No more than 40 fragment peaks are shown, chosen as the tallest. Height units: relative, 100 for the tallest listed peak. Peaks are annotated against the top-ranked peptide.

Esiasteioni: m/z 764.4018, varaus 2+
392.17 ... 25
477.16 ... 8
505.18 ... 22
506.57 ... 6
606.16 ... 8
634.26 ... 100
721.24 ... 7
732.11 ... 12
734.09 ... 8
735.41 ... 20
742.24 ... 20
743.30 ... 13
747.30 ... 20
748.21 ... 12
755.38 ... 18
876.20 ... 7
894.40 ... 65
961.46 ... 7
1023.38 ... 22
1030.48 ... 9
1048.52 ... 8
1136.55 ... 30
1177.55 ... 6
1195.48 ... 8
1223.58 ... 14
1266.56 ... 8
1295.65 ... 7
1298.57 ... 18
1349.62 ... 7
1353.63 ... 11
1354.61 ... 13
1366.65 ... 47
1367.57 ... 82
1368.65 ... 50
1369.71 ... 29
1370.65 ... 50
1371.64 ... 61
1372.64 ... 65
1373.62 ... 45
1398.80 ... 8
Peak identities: 392.17 = b1; 477.16 = a2; 505.18 = b2; 606.16 = a3; 634.26 = b3; 735.41 = a4; 747.30 = y7-H2O; 748.21 = y7-H2O 13C; 755.38 = precursor-H2O 2+; 894.40 = y8; 961.46 = b6; 1023.38 = y9; 1030.48 = b7-H2O; 1048.52 = b7; 1136.55 = y10; 1177.55 = b8-H2O; 1195.48 = b8; 1266.56 = b9; 1353.63 = b10
Likeliest peptide: (itraq8)-SLEEPTSFASR (confidence 99%)
Mods: an iTRAQ 8-plex tag on the N-terminus
Theoretical neutral mass: 1526.7883 Da
Error: +0.5 ppm
Explained intensity: 42%
Bonds covered: 8 of 10
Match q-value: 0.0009
Species: Saccharomyces cerevisiae
Neutral mass: 1526.789 Da

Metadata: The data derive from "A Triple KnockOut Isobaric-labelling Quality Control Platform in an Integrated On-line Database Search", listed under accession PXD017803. The sample analysed here came from Saccharomyces cerevisiae. Protease: trypsin. The experiment used CID for fragmentation. Fragment masses are of low resolution, good to about 0.5 m/z.